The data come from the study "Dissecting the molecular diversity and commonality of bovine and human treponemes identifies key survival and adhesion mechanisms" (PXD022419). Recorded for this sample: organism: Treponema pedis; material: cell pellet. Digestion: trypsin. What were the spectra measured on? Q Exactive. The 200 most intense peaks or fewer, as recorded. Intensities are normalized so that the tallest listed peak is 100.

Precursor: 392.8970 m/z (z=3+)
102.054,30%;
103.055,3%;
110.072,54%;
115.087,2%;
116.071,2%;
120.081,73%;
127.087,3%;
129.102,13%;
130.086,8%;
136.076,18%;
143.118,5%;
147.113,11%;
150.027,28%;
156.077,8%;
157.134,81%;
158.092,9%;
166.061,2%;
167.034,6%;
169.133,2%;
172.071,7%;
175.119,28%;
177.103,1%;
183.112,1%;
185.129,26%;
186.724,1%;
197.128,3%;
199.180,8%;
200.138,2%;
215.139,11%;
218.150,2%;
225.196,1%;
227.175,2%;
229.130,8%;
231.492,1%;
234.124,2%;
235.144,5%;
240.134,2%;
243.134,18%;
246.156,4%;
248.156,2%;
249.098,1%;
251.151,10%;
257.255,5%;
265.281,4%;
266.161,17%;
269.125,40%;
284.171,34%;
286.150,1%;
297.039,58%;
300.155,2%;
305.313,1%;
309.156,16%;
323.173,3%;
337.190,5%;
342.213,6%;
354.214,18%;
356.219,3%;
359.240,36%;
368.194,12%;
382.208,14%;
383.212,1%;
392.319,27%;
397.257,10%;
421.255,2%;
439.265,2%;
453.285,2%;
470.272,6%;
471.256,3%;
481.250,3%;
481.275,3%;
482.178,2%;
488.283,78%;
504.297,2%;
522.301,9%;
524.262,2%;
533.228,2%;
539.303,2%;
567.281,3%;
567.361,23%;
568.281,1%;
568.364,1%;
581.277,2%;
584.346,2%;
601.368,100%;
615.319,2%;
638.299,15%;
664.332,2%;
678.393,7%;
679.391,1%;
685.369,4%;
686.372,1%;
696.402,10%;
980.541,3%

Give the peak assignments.
147.113 → y1 +K
284.171 → y2 +H
397.257 → y3 +I
567.361 → y5 +GL
696.402 → y6 +E
980.541 → y9 +GNI
539.303 → y10 2+ +P
197.128 → b2 +VP
368.194 → b4 +GN
481.275 → b5 +I
129.102 → y1-H2O
130.086 → y1-NH3
266.161 → y2-H2O
678.393 → y6-H2O
169.133 → a2
102.054 → imm. E
110.072 → imm. H
568.364 → y5 isotope
679.391 → y6-H2O isotope

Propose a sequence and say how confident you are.
* VPGNIEGLIHK [0.99]